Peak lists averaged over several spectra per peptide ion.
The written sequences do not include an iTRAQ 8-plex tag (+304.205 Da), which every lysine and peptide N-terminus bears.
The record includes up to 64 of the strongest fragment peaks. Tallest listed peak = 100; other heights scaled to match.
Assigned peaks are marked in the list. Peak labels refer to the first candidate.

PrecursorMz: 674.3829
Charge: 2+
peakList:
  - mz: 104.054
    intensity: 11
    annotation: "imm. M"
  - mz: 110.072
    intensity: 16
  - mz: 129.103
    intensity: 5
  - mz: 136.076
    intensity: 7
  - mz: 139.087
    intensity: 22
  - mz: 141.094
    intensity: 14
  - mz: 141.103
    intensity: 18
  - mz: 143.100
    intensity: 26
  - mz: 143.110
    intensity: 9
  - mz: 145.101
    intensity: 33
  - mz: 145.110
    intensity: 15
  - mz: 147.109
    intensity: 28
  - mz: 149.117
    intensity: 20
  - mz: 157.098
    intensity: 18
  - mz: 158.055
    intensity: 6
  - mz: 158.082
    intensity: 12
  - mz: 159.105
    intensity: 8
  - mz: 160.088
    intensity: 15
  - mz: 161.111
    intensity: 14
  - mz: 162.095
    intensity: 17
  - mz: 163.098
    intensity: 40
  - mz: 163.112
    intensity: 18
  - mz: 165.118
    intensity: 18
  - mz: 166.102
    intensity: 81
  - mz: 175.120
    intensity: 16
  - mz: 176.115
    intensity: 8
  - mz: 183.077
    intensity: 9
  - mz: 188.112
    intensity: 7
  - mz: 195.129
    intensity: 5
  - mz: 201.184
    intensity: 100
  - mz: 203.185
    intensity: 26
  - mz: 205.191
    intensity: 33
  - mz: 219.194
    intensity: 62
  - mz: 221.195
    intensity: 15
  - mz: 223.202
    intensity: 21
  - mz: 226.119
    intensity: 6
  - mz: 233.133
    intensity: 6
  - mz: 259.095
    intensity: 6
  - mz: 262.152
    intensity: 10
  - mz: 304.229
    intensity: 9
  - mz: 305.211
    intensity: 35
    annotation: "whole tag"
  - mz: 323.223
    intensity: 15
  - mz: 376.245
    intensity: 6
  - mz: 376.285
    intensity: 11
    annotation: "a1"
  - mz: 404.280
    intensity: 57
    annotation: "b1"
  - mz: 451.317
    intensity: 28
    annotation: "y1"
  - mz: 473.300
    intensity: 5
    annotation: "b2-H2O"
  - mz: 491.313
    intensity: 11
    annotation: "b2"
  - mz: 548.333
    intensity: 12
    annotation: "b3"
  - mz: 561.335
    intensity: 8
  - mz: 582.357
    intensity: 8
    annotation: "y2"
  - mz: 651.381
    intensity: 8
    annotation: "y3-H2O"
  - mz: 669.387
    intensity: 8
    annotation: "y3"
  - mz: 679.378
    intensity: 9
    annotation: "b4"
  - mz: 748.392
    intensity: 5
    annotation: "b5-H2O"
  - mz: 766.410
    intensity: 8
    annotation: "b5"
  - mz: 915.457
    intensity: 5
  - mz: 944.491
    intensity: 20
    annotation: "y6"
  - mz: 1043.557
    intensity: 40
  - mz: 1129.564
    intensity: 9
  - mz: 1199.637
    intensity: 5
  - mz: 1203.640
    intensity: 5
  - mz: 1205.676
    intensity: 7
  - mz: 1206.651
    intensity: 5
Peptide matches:
1) VSGMSMK, probability 99%
Modifications: only the fixed ones
Residues whose order the peaks leave open: none

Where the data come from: Species sampled: Escherichia coli. Tandem mass spectra were obtained by HCD.